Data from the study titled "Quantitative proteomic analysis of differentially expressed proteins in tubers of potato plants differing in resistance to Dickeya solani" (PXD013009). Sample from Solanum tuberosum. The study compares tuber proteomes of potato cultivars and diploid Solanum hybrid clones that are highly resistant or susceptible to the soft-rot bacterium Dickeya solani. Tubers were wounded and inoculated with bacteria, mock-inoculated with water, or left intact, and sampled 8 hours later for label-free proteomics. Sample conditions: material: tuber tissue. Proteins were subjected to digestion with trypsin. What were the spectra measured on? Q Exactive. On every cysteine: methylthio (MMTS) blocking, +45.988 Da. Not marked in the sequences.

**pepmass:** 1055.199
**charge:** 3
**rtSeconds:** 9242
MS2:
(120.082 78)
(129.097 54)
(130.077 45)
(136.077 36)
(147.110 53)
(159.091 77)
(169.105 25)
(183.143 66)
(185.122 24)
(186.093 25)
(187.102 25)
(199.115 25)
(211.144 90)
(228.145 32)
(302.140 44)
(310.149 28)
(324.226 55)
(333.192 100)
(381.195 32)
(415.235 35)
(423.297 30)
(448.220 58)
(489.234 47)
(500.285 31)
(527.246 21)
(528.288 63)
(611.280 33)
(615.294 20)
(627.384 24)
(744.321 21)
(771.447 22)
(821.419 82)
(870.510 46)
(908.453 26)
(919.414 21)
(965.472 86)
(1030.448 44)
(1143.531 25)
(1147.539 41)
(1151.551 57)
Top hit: GFPLIVSGVPPDAFSETGQLWGSPLYDWK
Reliability: good, 90%
Molecular formula: C151H215N33O42
Theoretical neutral mass: 3162.5702 Da
Bonds covered: 12 of 28
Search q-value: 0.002
Residues the ladder does not order: G1-L4, I5-V6, S7-G8, P10-L20, P24-L25
Peak identities: 120.082 (Imm-F), 136.077 (Imm-Y), 147.110 (y1), 159.091 (Imm-W), 211.144 (PL internal), 324.226 (PLI internal), 333.192 (y2), 415.235 (b4), 423.297 (PLIV internal), 448.220 (y3), 489.234 (PLYD internal), 611.280 (y4), 627.384 (b6), 771.447 (b8), 821.419 (y6), 870.510 (b9), 908.453 (y7), 965.472 (y8), 1147.539 (y20++), 1151.551 (y9)